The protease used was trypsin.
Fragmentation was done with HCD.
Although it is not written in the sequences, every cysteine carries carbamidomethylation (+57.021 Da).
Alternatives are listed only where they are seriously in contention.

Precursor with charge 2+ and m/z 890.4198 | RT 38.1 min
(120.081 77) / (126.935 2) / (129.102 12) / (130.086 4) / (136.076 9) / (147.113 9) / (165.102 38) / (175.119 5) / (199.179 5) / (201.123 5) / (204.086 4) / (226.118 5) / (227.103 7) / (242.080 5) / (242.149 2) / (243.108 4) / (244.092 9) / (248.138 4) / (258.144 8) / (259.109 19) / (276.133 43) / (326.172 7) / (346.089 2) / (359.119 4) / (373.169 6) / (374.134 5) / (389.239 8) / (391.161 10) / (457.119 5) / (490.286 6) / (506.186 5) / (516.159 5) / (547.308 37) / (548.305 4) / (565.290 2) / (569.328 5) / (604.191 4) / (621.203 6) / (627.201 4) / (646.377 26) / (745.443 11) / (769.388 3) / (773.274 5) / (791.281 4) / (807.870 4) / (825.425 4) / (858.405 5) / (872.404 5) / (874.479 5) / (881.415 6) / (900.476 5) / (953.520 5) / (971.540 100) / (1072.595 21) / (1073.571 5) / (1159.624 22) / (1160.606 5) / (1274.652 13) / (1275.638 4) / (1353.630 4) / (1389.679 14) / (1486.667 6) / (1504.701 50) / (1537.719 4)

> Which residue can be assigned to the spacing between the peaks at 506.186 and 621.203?
The step is 115.017; aspartate (D) has residue mass 115.027 and matches it.

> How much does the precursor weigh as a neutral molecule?
1778.825 Da. Working: subtract the proton mass 1.00728 from the m/z, then multiply by 2.

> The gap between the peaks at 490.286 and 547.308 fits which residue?
The gap comes to 57.022. The residue that fits is glycine (G), residue mass 57.021.

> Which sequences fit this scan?
FQDDDSTPEVVGTLEK
Probability: 99%
Not ruled out: none

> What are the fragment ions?
immonium F at 120.08 | y1-H2O at 129.10 | y1-NH3 at 130.09 | y1 at 147.11 | int. PE at 227.10 | int. QD at 244.09 | a2 at 248.14 | y2-H2O at 258.14 | b2-NH3 at 259.11 | b2 at 276.13 | int. PEV at 326.17 | int. DDD at 346.09 | int. QDD at 359.12 | b3-NH3 at 374.13 | y3 at 389.24 | b3 at 391.16 | y4 at 490.29 | b4 at 506.19 | y5 at 547.31 | b5-NH3 at 604.19 | b5 at 621.20 | y6 at 646.38 | y7 at 745.44 | b7-H2O at 791.28 | y15-H2O^2+ at 807.87 | y8 at 874.48 | p-H2O^2+ at 881.42 | y9-H2O at 953.52 | y9 at 971.54 | y10 at 1072.60 | y11 at 1159.62 | y12 at 1274.65 | y13 at 1389.68 | b14-H2O at 1486.67 | b14 at 1504.70